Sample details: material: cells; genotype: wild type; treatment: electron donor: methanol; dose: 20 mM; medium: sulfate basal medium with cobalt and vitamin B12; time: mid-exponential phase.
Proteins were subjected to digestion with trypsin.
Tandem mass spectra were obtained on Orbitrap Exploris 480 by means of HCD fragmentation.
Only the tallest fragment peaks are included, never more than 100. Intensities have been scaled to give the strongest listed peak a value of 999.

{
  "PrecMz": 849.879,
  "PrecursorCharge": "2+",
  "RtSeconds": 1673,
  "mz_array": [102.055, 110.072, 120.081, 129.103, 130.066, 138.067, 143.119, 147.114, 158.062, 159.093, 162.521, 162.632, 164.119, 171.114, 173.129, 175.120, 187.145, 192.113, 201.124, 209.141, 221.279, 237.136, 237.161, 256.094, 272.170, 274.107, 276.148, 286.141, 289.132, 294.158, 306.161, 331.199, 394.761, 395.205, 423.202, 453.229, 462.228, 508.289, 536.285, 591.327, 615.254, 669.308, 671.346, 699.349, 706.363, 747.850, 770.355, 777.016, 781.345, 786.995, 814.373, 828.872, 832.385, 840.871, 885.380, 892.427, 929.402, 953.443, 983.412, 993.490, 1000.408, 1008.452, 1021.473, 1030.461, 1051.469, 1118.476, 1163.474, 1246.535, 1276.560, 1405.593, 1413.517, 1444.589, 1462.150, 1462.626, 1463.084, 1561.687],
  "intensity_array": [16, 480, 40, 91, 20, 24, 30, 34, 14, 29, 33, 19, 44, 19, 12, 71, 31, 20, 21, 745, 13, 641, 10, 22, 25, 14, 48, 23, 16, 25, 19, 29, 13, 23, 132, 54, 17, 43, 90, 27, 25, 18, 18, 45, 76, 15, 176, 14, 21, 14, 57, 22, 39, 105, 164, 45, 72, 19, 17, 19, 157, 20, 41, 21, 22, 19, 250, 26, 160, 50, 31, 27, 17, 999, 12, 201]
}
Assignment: HVGELYDDTSEFMR
Confidence in the match: 99%
Mods: none
Formula: C73H107N19O26S
Bonds covered: 12 of 13
Protein: Serine/threonine protein kinase (C3Y92_10970, A0A4P6HLX8)
Protein positions: 20-33
Neutral mass: 1697.743 Da
Interpreted peaks:
102.06  imm. E
110.07  imm. H
120.08  imm. F
175.12  y(1)+
209.14  a(2)+
237.14  b(2)+
276.15  b(3)-H2O+
286.14  internal VGE
289.13  y(2)-NH3+
294.16  b(3)+
306.16  y(2)+
395.21  a(4)+
423.20  b(4)+
453.23  y(3)+
508.29  a(5)+
536.29  b(5)+
669.31  y(5)+
699.35  b(6)+
770.36  y(6)+
781.35  y(13)++
814.37  b(7)+
840.87  prec-H2O++
885.38  y(7)+
929.40  b(8)+
1000.41  y(8)+
1030.46  b(9)+
1163.47  y(9)+
1246.54  b(11)+
1276.56  y(10)+
1405.59  y(11)+
1462.63  y(12)+
1561.69  y(13)+